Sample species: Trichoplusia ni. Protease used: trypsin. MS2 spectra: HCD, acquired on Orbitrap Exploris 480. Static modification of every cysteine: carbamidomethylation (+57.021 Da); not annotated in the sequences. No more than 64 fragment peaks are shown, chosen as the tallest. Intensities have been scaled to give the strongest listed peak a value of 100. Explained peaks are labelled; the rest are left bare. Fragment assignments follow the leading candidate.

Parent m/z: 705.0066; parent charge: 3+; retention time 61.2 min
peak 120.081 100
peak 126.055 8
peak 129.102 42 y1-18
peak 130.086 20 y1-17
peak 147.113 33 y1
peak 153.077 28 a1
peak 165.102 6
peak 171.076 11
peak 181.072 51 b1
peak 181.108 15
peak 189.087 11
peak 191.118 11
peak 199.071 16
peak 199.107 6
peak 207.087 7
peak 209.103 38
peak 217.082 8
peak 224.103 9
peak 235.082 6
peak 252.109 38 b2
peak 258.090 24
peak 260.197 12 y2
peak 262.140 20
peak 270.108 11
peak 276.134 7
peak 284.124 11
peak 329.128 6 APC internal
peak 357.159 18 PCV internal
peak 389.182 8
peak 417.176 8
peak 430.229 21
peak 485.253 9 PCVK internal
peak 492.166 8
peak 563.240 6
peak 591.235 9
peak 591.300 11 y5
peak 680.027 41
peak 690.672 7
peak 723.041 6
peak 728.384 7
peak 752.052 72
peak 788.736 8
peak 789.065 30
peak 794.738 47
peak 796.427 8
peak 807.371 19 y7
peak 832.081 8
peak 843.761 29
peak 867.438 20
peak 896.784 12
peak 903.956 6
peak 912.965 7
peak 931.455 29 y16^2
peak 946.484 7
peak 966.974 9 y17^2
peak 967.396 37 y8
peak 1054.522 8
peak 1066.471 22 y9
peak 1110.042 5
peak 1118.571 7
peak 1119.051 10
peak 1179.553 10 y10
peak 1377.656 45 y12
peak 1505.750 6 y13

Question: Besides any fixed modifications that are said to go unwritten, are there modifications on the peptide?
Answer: Yes, the peptide carries carbamylation on the N-terminus.

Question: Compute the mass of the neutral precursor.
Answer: From (m/z − 1.00728) × 3 we get 2111.998 Da.

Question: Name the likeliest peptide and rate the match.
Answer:
1) (carb)-HAPCVKPTLVCTDSDELK: probable, 90%